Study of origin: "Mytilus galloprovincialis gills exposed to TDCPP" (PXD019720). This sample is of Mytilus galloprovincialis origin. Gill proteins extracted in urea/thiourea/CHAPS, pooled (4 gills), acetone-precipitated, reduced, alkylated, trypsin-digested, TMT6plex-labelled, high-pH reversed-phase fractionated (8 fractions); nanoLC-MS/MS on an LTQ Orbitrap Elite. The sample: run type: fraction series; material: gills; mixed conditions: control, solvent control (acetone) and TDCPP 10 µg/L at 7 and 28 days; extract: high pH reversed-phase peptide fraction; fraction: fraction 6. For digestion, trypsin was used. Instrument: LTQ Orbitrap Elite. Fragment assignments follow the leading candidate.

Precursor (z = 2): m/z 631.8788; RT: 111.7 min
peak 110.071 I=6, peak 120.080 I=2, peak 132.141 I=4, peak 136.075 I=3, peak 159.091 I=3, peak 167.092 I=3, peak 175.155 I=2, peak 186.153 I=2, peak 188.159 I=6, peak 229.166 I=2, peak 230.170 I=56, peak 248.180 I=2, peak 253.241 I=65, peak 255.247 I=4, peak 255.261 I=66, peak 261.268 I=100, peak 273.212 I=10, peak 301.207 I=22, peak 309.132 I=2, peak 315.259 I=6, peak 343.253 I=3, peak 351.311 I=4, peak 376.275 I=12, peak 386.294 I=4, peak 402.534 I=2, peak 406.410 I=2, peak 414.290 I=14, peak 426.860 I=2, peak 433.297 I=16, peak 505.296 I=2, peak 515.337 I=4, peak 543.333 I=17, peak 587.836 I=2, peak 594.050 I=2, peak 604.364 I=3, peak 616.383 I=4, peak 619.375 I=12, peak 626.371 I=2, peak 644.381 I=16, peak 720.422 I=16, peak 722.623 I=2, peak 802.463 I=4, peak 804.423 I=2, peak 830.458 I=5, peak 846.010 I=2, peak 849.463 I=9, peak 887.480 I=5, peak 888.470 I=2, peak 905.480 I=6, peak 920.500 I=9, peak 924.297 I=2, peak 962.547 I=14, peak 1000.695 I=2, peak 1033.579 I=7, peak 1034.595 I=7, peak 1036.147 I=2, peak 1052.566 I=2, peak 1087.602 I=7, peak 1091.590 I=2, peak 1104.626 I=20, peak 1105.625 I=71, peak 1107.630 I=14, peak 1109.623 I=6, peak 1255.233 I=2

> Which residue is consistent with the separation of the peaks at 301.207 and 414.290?
Here the gap is 113.083, a match for leucine or isoleucine (L/I) with its residue mass of 113.084.

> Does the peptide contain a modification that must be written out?
Yes. To be listed: a TMT 6/10/11-plex tag on the N-terminus and a TMT 6/10/11-plex tag on K7.

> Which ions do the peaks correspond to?
imm. W	159.09
whole tag	230.17
a1	273.21
b1	301.21
y1	376.28
a2	386.29
b2	414.29
y2	433.30
a3	515.34
b3	543.33
a4	616.38
y3	619.38
b4-H2O	626.37
b4	644.38
y4	720.42
a5	802.46
b5	830.46
y5	849.46
b6	887.48
y6	962.55

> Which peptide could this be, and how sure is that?
(tmt)-ALETWGK(tmt) - 99%

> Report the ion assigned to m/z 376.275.
m/z 376.275 is labelled y1, which refers to the last residue (K), charge 1+.